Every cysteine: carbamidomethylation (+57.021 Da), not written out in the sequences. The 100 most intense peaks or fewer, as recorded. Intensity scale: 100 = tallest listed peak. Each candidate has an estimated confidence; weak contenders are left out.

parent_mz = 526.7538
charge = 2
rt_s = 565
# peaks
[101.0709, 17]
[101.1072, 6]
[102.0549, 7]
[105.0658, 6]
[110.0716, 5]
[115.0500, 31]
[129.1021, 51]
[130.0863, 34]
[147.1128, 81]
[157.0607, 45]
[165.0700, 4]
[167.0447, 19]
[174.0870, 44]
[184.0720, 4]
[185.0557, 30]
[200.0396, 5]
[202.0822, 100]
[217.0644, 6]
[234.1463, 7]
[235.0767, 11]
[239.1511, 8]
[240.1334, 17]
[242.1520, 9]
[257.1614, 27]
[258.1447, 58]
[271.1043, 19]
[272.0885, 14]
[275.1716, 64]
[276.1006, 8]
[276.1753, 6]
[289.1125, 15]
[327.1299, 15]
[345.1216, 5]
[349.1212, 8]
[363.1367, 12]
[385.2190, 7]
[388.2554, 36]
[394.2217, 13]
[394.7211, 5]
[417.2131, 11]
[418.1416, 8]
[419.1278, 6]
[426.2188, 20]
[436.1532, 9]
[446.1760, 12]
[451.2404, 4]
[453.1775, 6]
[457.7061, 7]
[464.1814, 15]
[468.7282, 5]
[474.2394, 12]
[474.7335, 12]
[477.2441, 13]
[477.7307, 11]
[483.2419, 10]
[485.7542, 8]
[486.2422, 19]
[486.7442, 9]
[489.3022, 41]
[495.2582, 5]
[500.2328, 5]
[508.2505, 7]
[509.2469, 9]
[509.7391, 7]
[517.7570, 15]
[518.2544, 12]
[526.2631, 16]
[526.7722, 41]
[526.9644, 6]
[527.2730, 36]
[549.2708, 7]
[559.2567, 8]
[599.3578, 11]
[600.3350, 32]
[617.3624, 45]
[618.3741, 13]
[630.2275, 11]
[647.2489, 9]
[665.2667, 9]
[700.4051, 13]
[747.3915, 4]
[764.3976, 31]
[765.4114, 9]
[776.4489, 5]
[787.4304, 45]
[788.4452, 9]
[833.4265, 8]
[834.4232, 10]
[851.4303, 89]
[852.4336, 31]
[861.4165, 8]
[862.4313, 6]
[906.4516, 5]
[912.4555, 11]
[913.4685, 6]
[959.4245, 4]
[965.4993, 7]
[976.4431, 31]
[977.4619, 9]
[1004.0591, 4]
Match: SNSM[+15.9949]QTIQK, probability 99%
PTMs: oxidation on M4
Elemental formula: C41H73N13O17S
Monoisotopic mass: 1051.4968 Da
Intensity explained: 64%
Backbone bonds with an ion: 8 of 8
Protein match: Keratin, type I cytoskeletal 18 (KRT18, P05783)
Precursor neutral mass: 1051.493 Da
Order not shown by the fragments: none
Matched peaks:
| m/z | ion |
|---|---|
| 101.0709 | imm(Q) |
| 101.1072 | imm(K) |
| 129.1021 | y1-H2O |
| 130.0863 | y1-NH3 |
| 147.1128 | y1 |
| 174.0870 | a2 |
| 184.0720 | b2-H2O |
| 185.0557 | b2-NH3 |
| 202.0822 | b2 |
| 217.0644 | internal-SM[+15.9949]-H2O |
| 235.0767 | internal-SM[+15.9949] |
| 242.1520 | internal-IQ |
| 257.1614 | y2-H2O |
| 258.1447 | y2-NH3 |
| 271.1043 | b3-H2O |
| 272.0885 | b3-NH3 |
| 275.1716 | y2 |
| 276.1006 | internal-M[+15.9949]Q |
| 276.1753 | y2 iso1 |
| 289.1125 | b3 |
| 345.1216 | internal-SM[+15.9949]Q-H2O |
| 363.1367 | internal-SM[+15.9949]Q |
| 388.2554 | y3 |
| 394.2217 | y7-CH4SO^2 |
| 394.7211 | y7-CH4SO^2 iso1 |
| 417.2131 | y7-H2O^2 |
| 418.1416 | b4-H2O |
| 419.1278 | b4-NH3 |
| 426.2188 | y7^2 |
| 436.1532 | b4 |
| 451.2404 | y8-CH4SO^2 |
| 464.1814 | internal-SM[+15.9949]QT |
| 474.2394 | y8-H2O^2 |
| 483.2419 | y8^2 |
| 489.3022 | y4 |
| 599.3578 | y5-H2O |
| 600.3350 | y5-NH3 |
| 617.3624 | y5 |
| 647.2489 | b6-H2O |
| 764.3976 | y6 |
| 787.4304 | y7-CH4SO |
| 833.4265 | y7-H2O |
| 851.4303 | y7 |
| 852.4336 | y7 iso1 |

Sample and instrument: Material from Homo sapiens was analysed. MS/MS fragmentation: HCD.